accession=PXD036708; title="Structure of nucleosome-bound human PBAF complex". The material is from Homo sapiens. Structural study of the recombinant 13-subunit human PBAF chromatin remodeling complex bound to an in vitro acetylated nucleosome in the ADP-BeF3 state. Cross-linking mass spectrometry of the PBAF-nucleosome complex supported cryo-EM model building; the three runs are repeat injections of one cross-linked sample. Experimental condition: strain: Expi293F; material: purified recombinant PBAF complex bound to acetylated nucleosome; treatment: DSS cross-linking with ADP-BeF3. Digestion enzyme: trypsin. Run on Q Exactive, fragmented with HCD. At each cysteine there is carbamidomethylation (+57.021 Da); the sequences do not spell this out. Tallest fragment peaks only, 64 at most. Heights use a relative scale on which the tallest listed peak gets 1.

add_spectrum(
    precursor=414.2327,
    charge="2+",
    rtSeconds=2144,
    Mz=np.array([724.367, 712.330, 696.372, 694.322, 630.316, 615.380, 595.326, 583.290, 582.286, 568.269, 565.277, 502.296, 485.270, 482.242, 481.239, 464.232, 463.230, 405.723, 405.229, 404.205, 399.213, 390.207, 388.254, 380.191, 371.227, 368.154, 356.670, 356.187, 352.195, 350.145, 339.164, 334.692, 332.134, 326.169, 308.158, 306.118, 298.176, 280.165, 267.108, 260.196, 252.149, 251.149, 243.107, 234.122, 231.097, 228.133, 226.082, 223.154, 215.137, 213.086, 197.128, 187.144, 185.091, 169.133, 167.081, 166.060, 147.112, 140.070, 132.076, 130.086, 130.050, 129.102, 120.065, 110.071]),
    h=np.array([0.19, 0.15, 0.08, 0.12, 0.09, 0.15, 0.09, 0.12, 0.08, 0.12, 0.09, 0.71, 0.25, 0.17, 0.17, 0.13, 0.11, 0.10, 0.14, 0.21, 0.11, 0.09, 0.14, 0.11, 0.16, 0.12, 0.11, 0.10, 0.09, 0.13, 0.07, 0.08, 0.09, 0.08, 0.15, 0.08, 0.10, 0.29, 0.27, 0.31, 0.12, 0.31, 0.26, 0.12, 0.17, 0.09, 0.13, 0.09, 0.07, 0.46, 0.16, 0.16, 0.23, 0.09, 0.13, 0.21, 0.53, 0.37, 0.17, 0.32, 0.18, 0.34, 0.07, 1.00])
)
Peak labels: y1-H2O (129.10) | y1-NH3 (130.09) | y1 (147.11) | a2 (185.09) | b2 (213.09) | y2 (260.20) | a3 (298.18) | b3-H2O (308.16) | b3 (326.17) | y3-NH3 (371.23) | y3 (388.25) | parent-H2O++ (405.23) | parent-NH3++ (405.72) | y4-NH3 (485.27) | y4 (502.30) | b5 (568.27) | y5 (615.38)
Likeliest peptide: (pyro)-QTLNQLK, 0.99
Mods: cyclisation to pyroglutamate on the N-terminus; Monoisotopic mass: 826.4549 Da; Explained intensity: 37%; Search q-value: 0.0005; Protein match: CCR4-NOT transcription complex subunit 10 (CNOT10, Q9H9A5); Residues: 85-91; Order not fixed by the main ion series: Q1-T2